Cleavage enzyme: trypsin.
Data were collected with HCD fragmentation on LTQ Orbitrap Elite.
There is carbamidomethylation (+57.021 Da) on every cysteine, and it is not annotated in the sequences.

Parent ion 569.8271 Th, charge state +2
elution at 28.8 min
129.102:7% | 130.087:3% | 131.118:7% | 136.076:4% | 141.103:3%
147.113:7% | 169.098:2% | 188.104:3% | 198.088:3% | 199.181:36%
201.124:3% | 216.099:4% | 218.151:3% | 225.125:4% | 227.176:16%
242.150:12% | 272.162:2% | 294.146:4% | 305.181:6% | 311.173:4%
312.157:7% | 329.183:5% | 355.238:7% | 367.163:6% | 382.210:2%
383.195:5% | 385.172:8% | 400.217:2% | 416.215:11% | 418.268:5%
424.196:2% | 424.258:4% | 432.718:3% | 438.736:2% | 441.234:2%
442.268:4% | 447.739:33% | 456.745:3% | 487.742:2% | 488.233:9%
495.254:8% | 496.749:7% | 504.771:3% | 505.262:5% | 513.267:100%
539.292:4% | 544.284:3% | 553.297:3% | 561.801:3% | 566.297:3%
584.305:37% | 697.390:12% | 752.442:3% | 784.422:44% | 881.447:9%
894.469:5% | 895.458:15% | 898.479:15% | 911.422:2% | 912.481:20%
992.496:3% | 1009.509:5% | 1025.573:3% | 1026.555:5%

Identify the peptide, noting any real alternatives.
LLQSLAPPGDK (very high)

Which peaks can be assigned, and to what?
129.102: y1-H2O
130.087: y1-NH3
141.103: internal-AP-CO
147.113: y1
169.098: internal-AP
188.104: internal-QS-CO
198.088: internal-QS-H2O
199.181: a2
201.124: internal-SL
216.099: internal-QS
227.176: b2
242.150: internal-LQ
272.162: internal-SLA
311.173: internal-LQS-H2O
329.183: internal-LQS
355.238: b3
367.163: internal-PPGD
400.217: internal-QSLA
416.215: y4
424.258: b4-H2O
442.268: b4
447.739: y9-H2O 2+
456.745: y9 2+
495.254: y5-H2O
504.771: y10-NH3 2+
513.267: y5
566.297: y6-H2O
584.305: y6
697.390: y7
784.422: y8
894.469: y9-H2O
895.458: y9-NH3
912.481: y9
1025.573: y10